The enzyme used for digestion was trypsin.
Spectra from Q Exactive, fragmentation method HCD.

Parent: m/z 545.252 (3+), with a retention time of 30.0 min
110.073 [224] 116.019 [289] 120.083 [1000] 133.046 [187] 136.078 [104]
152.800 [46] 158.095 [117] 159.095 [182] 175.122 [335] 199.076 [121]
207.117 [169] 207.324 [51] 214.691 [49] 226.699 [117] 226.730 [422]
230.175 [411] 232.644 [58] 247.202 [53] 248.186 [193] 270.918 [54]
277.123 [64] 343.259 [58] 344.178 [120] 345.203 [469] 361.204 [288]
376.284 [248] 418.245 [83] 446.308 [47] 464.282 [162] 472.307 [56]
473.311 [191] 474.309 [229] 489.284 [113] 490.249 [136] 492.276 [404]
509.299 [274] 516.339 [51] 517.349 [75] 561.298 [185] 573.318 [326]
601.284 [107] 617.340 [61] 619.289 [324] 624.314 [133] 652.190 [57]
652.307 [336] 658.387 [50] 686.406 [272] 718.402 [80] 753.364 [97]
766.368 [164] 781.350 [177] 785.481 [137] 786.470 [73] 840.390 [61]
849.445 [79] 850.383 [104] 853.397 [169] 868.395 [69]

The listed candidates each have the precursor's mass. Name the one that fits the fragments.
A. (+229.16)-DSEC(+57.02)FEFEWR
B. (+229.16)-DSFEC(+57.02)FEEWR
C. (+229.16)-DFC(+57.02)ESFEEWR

Option C. Matched b and y ion counts: 6 for A, 7 for B and 11 for C.

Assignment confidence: 0.99
Fragment matches: immonium F = 120.083, immonium C(cam) = 133.046, y1-NH3 = 158.095, immonium W = 159.095, y1 = 175.122, whole tag = 230.175, internal FE = 277.123, y2-NH3 = 344.178, b1 = 345.203, y2 = 361.204, a2 = 464.282, y3 = 490.249, b2 = 492.276, y4-H2O = 601.284, y4 = 619.289, a3 = 624.314, b3 = 652.307, a4 = 753.364, y5 = 766.368, b4 = 781.350, a5 = 840.390, b5-H2O = 850.383, y6 = 853.397, b5 = 868.395
Apparently also in the isolation window: (+229.16)-DIDLVMTQAGVSR, 3+, precursor 545.31. Ions: y4 = 418.245, y5 = 489.284, b3 = 573.318, y6 = 617.340, b4 = 686.406, y7 = 718.402, b5 = 785.481, y8 = 849.445